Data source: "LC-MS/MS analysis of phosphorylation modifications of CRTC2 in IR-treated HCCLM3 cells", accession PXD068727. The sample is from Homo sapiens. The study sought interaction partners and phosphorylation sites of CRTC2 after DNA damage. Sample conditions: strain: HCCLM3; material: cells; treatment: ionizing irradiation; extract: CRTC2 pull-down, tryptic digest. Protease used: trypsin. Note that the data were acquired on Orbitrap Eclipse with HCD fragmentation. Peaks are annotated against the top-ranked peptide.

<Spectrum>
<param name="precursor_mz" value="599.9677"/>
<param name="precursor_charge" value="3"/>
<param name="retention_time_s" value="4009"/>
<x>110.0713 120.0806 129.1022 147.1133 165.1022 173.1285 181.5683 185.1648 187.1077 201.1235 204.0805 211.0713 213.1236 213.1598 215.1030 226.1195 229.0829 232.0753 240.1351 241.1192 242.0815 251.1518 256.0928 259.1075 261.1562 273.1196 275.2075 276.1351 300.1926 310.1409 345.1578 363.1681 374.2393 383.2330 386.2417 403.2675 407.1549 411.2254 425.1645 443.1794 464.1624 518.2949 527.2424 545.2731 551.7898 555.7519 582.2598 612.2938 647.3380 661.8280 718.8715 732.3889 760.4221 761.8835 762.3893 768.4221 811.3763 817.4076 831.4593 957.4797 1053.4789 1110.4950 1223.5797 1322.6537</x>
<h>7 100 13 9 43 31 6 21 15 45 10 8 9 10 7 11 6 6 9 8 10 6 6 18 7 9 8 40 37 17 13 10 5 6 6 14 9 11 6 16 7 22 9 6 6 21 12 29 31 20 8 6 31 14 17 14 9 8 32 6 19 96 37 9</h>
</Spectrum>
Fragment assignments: 147.11 is y1, 275.21 is y2, 403.27 is y3, 518.29 is y4, 647.34 is y5, 760.42 is y6, 831.46 is y7, 1053.48 is y8, 527.24 is y8++, 1110.50 is y9, 555.75 is y9++, 1223.58 is y10, 612.29 is y10++, 1322.65 is y11, 661.83 is y11++, 761.88 is y13++, 276.14 is b2, 363.17 is b3, 129.10 is y1-H2O, 386.24 is y3-NH3, 817.41 is y14-NH3++, 259.11 is b2-NH3, 345.16 is b3-H2O, 173.13 is internal SI-CO, 185.16 is internal IV-CO, 201.12 is internal SI, 213.16 is internal IV, 300.19 is internal SIV, 464.16 is internal IGC[+119.0041]A, 120.08 is imm(F), 762.39 is y13++ isotope
Putative IDs:
- FQSIVIGC[+119.0041]ALEDQKK, probability 90%
Matched intensity: 71%
Bond coverage: 13 of 14
Neutral mass: 1796.881 Da
Stretches of unproven order: F1-Q2